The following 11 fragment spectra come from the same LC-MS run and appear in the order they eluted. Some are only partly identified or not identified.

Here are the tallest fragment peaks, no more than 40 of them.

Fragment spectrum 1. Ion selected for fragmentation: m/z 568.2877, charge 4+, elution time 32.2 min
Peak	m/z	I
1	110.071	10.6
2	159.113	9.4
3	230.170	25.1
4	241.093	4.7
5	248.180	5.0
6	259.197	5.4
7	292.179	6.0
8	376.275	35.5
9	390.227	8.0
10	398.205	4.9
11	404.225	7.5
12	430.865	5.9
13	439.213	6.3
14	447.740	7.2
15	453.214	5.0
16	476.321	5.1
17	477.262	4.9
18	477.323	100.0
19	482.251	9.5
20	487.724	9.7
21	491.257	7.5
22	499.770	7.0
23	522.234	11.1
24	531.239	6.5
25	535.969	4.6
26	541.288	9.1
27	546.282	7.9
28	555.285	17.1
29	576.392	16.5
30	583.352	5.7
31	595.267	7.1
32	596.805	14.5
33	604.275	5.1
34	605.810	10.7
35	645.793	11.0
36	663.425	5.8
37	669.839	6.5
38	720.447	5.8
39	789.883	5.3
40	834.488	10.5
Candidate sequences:
  (tmt)-GRAS(ph)SHSSQTQGGGSVTK(tmt) [0.90]
  (tmt)-GRASS(ph)HSSQTQGGGSVTK(tmt) [0.05]
Mass error: -0.0 ppm
Intensity explained: 73%
Protein: Prelamin-A/C (LMNA, P02545)
Position in protein: 400-417
Stretches of unproven order: G1-H6, S7-Q9, T10-Q11
Labelled peaks under the best match: 376.275 [y1 +K(tmt)], 477.323 [y2 +T], 576.392 [y3 +V], 663.425 [y4 +S], 720.447 [y5 +G], 834.488 [y7 +GG], 453.214 [b6++], 604.275 [b9++ +SSQ], 583.352 [b4-H3PO4], 292.179 [b4-H3PO4++], 404.225 [b6-H3PO4++], 447.740 [b7-H3PO4++], 487.724 [b7-H2O++], 491.257 [b8-H3PO4++], 531.239 [b8-H2O++], 555.285 [b9-H3PO4++], 595.267 [b9-H2O++], 605.810 [b10-H3PO4++], 645.793 [b10-H2O++], 669.839 [b11-H3PO4++], 259.197 [a1], 110.071 [imm(H)], 230.170 [intact tag]

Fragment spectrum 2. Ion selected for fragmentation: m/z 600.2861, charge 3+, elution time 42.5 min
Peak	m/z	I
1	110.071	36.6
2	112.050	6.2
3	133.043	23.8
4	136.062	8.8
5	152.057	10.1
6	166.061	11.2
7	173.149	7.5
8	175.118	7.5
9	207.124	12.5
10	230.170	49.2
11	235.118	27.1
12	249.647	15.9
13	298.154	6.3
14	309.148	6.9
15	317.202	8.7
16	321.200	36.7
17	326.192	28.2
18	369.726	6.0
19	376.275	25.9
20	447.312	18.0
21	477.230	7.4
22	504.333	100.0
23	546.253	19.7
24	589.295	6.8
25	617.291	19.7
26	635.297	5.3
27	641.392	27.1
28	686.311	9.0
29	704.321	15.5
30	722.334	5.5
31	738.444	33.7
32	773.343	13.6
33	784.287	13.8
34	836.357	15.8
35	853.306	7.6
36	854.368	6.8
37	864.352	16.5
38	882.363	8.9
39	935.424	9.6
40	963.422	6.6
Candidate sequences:
  (tmt)-SC(cam)S(ph)ASC(cam)VPHGAK(tmt) [0.90]
  (tmt)-SC(cam)SAS(ph)C(cam)VPHGAK(tmt) [0.10]
Mass error: +3.1 ppm
Intensity explained: 72%
Protein: Tyrosine-protein kinase ABL1 (ABL1, P00519)
Position in protein: 716-727
Stretches of unproven order: S3-V7
Labelled peaks under the best match: 376.275 [y1 +K(tmt)], 447.312 [y2 +A], 504.333 [y3 +G], 641.392 [y4 +H], 321.200 [y4++], 738.444 [y5 +P], 369.726 [y5++], 317.202 [b1 +(tmt)-S], 477.230 [b2 +C(cam)], 546.253 [b3-H3PO4], 617.291 [b4-H3PO4], 704.321 [b5-H3PO4], 784.287 [b5-H2O], 864.352 [b6-H3PO4], 963.422 [b7-H3PO4], 207.124 [int PH-CO], 235.118 [int PH], 110.071 [imm(H)], 133.043 [imm(C(cam))], 230.170 [intact tag]

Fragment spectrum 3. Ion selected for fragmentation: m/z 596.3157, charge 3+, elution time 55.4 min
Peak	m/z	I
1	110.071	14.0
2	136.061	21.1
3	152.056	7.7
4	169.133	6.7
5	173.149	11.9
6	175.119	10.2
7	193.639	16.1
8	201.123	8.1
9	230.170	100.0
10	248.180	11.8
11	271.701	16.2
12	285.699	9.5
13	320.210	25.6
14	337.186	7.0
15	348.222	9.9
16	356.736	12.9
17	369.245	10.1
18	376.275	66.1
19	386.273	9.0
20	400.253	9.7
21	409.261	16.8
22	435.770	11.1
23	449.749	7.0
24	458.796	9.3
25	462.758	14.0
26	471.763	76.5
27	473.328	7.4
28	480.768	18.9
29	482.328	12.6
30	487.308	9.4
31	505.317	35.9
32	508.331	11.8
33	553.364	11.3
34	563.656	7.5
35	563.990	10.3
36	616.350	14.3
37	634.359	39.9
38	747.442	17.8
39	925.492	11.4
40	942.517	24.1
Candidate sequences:
  (tmt)-RLAS(ph)TSDIEEK(tmt) [0.95]
Mass error: -1.5 ppm
Intensity explained: 65%
Protein: Protein phosphatase 1 regulatory subunit 12A (PPP1R12A, O14974)
Position in protein: 504-514
Stretches of unproven order: L2-A3, S4-D7
Labelled peaks: 376.275 [y1 +K(tmt)], 505.317 [y2 +E], 634.359 [y3 +E], 747.442 [y4 +I], 386.273 [b1 +(tmt)-R], 193.639 [b1++], 285.699 [b3++ +LA], 487.308 [y2-H2O], 616.350 [y3-H2O], 482.328 [b2-NH3], 553.364 [b3-NH3], 320.210 [b4-H3PO4++], 942.517 [b7-H3PO4], 471.763 [b7-H3PO4++], 563.656 [p-H3PO4+++], 230.170 [intact tag], 563.990 [p-H3PO4+++ isotope]

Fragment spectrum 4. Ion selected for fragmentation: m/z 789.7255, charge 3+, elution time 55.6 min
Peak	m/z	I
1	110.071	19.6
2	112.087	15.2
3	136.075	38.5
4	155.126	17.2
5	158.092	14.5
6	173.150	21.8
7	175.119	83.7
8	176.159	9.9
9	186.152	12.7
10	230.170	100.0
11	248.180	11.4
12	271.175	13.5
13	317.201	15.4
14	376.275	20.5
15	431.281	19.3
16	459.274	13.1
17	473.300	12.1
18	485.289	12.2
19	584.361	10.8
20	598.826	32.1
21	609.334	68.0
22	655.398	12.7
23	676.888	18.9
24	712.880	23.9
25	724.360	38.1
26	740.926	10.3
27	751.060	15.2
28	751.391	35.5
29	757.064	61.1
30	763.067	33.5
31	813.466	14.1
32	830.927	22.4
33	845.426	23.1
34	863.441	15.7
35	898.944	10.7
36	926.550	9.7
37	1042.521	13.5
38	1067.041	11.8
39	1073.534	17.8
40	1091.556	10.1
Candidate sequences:
  (tmt)-SRS(ph)TSDLDK(tmt)DDASYLR [0.40]
  (tmt)-SRSTS(ph)DLDK(tmt)DDASYLR [0.25]
  (tmt)-SRST(ph)SDLDK(tmt)DDASYLR [0.25]
Protein: Centrosomal protein of 192 kDa (CEP192, Q8TEP8)
Position in protein: 563-578
Labelled peaks under the best match: 175.119 [y1 +R], 609.334 [y5], 724.360 [y6 +D], 598.826 [y8++ +K(tmt)D], 712.880 [y10++ +LD], 317.201 [b1 +(tmt)-S], 473.300 [b2 +R], 158.092 [y1-NH3], 271.175 [y2-NH3], 898.944 [y14-H3PO4++], 845.426 [b6-H3PO4], 1073.534 [b8-H3PO4], 830.927 [b11-H3PO4++], 757.064 [p-H3PO4+++], 112.087 [imm(R-NH3)], 136.075 [imm(Y)], 230.170 [intact tag]

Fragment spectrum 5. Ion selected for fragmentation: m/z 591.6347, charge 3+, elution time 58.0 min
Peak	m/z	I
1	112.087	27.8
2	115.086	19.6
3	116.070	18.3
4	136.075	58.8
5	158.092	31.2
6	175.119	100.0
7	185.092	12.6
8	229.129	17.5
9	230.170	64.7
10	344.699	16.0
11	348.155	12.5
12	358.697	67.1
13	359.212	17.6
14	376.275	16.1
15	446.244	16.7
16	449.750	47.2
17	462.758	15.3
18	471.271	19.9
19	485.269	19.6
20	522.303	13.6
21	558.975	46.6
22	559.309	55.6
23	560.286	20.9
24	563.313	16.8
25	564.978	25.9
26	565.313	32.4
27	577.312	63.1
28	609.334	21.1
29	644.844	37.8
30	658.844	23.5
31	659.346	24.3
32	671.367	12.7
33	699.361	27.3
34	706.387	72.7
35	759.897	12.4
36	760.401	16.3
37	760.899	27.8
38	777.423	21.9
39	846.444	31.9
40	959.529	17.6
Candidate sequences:
  (tmt)-ESNRLS(ph)APSYLAR [0.99]
Mass error: +0.1 ppm
Intensity explained: 78%
Protein: Protein salvador homolog 1 (SAV1, Q9H4B6)
Position in protein: 89-101
Stretches of unproven order: L5-S6, Y10-A12
Labelled peaks: 175.119 [y1 +R], 522.303 [y4 +YLA], 609.334 [y5 +S], 706.387 [y6 +P], 777.423 [y7 +A], 359.212 [b1 +(tmt)-E], 446.244 [b2 +S], 560.286 [b3 +N], 358.697 [b4++ +R], 158.092 [y1-NH3], 229.129 [y2-NH3], 760.401 [y7-NH3], 846.444 [y8-H3PO4], 959.529 [y9-H3PO4], 699.361 [b4-NH3], 449.750 [b6-H3PO4++], 485.269 [b7-H3PO4++], 577.312 [b9-H3PO4++], 658.844 [b10-H3PO4++], 558.975 [p-H3PO4+++], 185.092 [int PS], 348.155 [int PSY], 112.087 [imm(R-NH3)], 136.075 [imm(Y)], 230.170 [intact tag], 559.309 [p-H3PO4+++ isotope], 659.346 [b10-H3PO4++ isotope]

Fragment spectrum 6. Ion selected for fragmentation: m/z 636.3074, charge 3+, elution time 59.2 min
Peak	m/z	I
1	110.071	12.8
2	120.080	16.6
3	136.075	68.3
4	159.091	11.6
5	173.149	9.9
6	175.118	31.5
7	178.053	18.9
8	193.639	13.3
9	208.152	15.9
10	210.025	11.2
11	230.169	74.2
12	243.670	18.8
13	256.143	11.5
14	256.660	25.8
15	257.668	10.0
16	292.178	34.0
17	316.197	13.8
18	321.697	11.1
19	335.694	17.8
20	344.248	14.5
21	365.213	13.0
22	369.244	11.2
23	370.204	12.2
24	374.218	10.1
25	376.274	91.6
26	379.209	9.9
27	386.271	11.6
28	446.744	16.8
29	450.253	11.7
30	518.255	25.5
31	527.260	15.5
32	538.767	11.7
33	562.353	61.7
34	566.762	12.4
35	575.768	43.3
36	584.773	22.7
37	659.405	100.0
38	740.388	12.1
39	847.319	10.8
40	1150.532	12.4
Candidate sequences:
  (tmt)-RQS(ph)SSYDDPWK(tmt) [0.90]
  (tmt)-RQSS(ph)SYDDPWK(tmt) [0.10]
Mass error: -1.3 ppm
Intensity explained: 62%
Protein: RalBP1-associated Eps domain-containing protein 1 (REPS1, Q96D71)
Position in protein: 270-280
Stretches of unproven order: S3-D8
Labelled peaks under the best match: 376.274 [y1 +K(tmt)], 562.353 [y2 +W], 659.405 [y3 +P], 386.271 [b1 +(tmt)-R], 193.639 [b1++], 257.668 [b2++ +Q], 321.697 [y3-NH3++], 292.178 [b3-H3PO4++], 335.694 [b4-H3PO4++], 379.209 [b5-H3PO4++], 518.255 [b7-H3PO4++], 1150.532 [b8-H3PO4], 575.768 [b8-H3PO4++], 136.075 [imm(Y)], 159.091 [imm(W)], 230.169 [intact tag]

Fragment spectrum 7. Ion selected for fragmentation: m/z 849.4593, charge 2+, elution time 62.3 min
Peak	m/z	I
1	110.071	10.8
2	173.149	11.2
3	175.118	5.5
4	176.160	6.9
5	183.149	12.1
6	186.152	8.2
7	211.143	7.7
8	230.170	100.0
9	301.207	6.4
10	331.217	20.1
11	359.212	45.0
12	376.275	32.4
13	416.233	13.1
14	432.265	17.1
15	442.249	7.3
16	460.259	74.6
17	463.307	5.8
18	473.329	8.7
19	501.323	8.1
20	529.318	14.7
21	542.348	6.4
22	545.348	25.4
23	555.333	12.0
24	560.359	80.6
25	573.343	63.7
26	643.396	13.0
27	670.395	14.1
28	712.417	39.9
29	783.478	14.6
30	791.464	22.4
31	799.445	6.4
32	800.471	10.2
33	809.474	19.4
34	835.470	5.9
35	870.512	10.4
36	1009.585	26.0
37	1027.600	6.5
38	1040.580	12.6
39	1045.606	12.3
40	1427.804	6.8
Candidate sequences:
  (tmt)-ETLPISST(ph)PSK(tmt) [0.90]
  (tmt)-ETLPISS(ph)TPSK(tmt) [0.05]
Mass error: -0.8 ppm
Intensity explained: 72%
Protein: Forkhead box protein M1 (FOXM1, Q08050)
Position in protein: 604-614
Stretches of unproven order: S7-T8
Labelled peaks under the best match: 376.275 [y1 +K(tmt)], 463.307 [y2 +S], 560.359 [y3 +P], 359.212 [b1 +(tmt)-E], 460.259 [b2 +T], 573.343 [b3 +L], 670.395 [b4 +P], 783.478 [b5 +I], 870.512 [b6 +S], 542.348 [y3-H2O], 643.396 [y4-H3PO4], 1027.600 [y8-H3PO4], 442.249 [b2-H2O], 555.333 [b3-H2O], 1040.580 [b8-H3PO4], 331.217 [a1], 432.265 [a2], 545.348 [a3], 800.471 [p-H3PO4++], 183.149 [int LP-CO], 211.143 [int LP], 230.170 [intact tag]

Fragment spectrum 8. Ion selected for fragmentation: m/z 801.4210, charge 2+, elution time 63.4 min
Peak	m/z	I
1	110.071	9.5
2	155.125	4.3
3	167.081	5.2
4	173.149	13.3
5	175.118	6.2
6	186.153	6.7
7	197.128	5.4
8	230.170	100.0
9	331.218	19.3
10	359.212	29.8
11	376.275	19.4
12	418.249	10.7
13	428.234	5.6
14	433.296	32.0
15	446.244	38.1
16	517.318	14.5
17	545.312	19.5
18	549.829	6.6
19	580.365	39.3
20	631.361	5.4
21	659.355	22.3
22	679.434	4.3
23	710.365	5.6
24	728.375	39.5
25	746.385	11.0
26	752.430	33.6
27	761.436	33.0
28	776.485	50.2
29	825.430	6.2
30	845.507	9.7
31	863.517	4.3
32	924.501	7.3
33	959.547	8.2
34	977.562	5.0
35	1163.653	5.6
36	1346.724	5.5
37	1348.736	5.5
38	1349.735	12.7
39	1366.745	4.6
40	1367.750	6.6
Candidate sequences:
  (tmt)-ESVNS(ph)PVFGK(tmt) [0.99]
Mass error: +0.4 ppm
Intensity explained: 77%
Protein: Ankyrin repeat domain-containing protein 26 (ANKRD26, Q9UPS8)
Position in protein: 627-636
Stretches of unproven order: none
Labelled peaks: 376.275 [y1 +K(tmt)], 433.296 [y2 +G], 580.365 [y3 +F], 679.434 [y4 +V], 776.485 [y5 +P], 359.212 [b1 +(tmt)-E], 446.244 [b2 +S], 545.312 [b3 +V], 659.355 [b4 +N], 845.507 [y6-H3PO4], 959.547 [y7-H3PO4], 428.234 [b2-H2O], 728.375 [b5-H3PO4], 825.430 [b6-H3PO4], 924.501 [b7-H3PO4], 331.218 [a1], 418.249 [a2], 517.318 [a3], 631.361 [a4], 752.430 [p-H3PO4++], 197.128 [int PV], 230.170 [intact tag]

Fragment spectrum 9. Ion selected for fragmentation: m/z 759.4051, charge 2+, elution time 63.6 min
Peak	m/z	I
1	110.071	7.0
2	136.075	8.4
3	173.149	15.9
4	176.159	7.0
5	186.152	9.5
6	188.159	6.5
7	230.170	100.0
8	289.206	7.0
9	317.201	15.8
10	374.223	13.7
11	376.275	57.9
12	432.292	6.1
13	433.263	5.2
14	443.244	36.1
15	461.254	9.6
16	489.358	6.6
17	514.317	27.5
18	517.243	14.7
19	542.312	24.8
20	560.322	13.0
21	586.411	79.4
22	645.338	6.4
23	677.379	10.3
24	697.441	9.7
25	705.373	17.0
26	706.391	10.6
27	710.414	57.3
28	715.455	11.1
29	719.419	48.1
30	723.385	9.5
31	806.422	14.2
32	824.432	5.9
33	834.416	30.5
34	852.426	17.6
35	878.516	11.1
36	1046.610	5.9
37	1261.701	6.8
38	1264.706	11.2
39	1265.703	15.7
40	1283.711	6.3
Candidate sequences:
  (tmt)-SGS(ph)VYEPLK(tmt) [0.99]
Mass error: +0.8 ppm
Intensity explained: 63%
Protein: Phosphorylase b kinase regulatory subunit beta (PHKB, Q93100)
Position in protein: 25-33
Stretches of unproven order: S3-V4
Labelled peaks: 376.275 [y1 +K(tmt)], 489.358 [y2 +L], 586.411 [y3 +P], 715.455 [y4 +E], 878.516 [y5 +Y], 317.201 [b1 +(tmt)-S], 374.223 [b2 +G], 697.441 [y4-H2O], 1046.610 [y7-H3PO4], 443.244 [b3-H3PO4], 542.312 [b4-H3PO4], 705.373 [b5-H3PO4], 834.416 [b6-H3PO4], 289.206 [a1], 710.414 [p-H3PO4++], 136.075 [imm(Y)], 230.170 [intact tag]

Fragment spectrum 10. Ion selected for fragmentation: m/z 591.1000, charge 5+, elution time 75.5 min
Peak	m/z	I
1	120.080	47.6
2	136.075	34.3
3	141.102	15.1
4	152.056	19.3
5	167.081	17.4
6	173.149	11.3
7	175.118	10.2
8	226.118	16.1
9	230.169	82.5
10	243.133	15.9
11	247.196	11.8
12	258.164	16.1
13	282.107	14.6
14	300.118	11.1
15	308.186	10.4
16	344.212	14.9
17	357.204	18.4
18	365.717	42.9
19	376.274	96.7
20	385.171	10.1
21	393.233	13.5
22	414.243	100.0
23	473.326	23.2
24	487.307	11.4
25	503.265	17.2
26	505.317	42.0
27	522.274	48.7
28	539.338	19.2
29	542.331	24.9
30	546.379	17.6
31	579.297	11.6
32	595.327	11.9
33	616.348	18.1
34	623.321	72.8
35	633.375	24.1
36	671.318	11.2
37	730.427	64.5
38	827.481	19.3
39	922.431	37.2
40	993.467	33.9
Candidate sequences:
  (tmt)-YETPSDAIEVIS(ph)PASSPAPPQEK(tmt) [0.45]
  (tmt)-YETPSDAIEVISPASS(ph)PAPPQEK(tmt) [0.35]
  (tmt)-YETPSDAIEVISPAS(ph)SPAPPQEK(tmt) [0.10]
Protein: Nuclear receptor corepressor 1 (NCOR1, O75376)
Position in protein: 1966-1988
Labelled peaks under the best match: 376.274 [y1 +K(tmt)], 505.317 [y2 +E], 633.375 [y3 +Q], 730.427 [y4 +P], 365.717 [y4++], 827.481 [y5 +P], 414.243 [y5++], 393.233 [b1 +(tmt)-Y], 522.274 [b2 +E], 623.321 [b3 +T], 922.431 [b6 +PSD], 993.467 [b7 +A], 487.307 [y2-H2O], 616.348 [y3-NH3], 308.186 [y3-H2O++], 357.204 [y4-NH3++], 595.327 [a3], 226.118 [int PQ], 243.133 [int IE], 282.107 [int PSD-H2O], 300.118 [int PSD], 136.075 [imm(Y)], 230.169 [intact tag]

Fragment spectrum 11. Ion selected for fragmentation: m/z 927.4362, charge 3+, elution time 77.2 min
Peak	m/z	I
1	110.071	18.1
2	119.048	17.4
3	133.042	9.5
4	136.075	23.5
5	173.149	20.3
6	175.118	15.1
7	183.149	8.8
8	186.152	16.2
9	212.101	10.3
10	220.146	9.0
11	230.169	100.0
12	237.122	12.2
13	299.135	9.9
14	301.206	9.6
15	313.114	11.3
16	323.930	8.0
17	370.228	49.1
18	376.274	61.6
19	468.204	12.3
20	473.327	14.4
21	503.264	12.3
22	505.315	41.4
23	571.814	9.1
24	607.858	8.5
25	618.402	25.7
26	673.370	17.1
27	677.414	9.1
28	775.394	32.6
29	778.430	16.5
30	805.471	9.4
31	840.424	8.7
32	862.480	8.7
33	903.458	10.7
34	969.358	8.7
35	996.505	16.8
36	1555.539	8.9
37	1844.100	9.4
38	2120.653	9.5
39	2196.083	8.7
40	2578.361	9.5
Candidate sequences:
  (tmt)-AS(ph)PPLQDSASQTYESMC(cam)LEK(tmt) [0.90]
Mass error: +0.6 ppm
Intensity explained: 60%
Protein: Transcription regulator protein BACH1 (BACH1, O14867)
Position in protein: 195-214
Stretches of unproven order: P3-L5, D7-E14, S15-M16
Labelled peaks: 376.274 [y1 +K(tmt)], 505.315 [y2 +E], 618.402 [y3 +L], 778.430 [y4 +C(cam)], 996.505 [y6 +SM], 301.206 [b1 +(tmt)-A], 468.204 [b2 +S(ph)], 775.394 [b5 +PPL], 903.458 [b6 +Q], 370.228 [b2-H3PO4], 677.414 [b5-H3PO4], 805.471 [b6-H3PO4], 133.042 [imm(C(cam))], 136.075 [imm(Y)], 230.169 [intact tag]

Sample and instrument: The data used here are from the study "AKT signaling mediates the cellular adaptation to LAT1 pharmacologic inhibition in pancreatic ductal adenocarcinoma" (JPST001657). Organism: Homo sapiens. The study asks how pancreatic cancer cells adapt to pharmacologic inhibition of the amino acid transporter LAT1. MIA PaCa-2 cells were treated with the LAT1 inhibitor JPH203, and a second experiment combined it with the AKT inhibitor MK-2206. Each experiment is one TMT-multiplexed set: the phosphoproteomics set was enriched by IMAC and run as several fractions, and the combination set was run as two runs. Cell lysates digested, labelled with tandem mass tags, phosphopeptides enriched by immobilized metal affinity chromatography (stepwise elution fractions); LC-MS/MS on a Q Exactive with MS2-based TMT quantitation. Enzymatic digestion was performed using trypsin. Note that the instrument was Q Exactive.